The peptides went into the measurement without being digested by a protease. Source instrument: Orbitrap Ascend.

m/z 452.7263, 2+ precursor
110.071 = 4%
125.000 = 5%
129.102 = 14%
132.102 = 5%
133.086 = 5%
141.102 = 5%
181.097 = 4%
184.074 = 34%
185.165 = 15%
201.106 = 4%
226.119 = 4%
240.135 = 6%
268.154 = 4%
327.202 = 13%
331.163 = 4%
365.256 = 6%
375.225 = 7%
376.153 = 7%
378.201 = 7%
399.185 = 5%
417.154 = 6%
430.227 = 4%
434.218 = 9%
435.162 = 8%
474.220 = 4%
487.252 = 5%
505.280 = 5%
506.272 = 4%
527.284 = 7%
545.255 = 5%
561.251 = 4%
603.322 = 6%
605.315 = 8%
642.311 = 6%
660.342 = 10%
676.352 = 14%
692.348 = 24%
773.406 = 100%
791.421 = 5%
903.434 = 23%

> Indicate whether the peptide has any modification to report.
No, there is none to report.

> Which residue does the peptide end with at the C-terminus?
Leucine or isoleucine, i.e. L/I.

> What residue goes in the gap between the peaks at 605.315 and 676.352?
The spacing comes out at 71.037. That corresponds to alanine (A), residue mass 71.037.

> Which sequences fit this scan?
MPATEKDL, probability 99%

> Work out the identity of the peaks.
773.406 is y_7 | 676.352 is y_6 | 605.315 is y_5 | 527.284 is PATEK internal | 378.201 is y_7-18(2+) | 375.225 is y_3 | 642.311 is PATEKD internal | 399.185 is PATE internal | 132.102 is y_1 | 201.106 is a_2 | 430.227 is ATEK internal | 474.220 is TEKD internal

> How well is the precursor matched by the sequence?
Compared with the calculated m/z (452.7259), the error amounts to +1.0 ppm.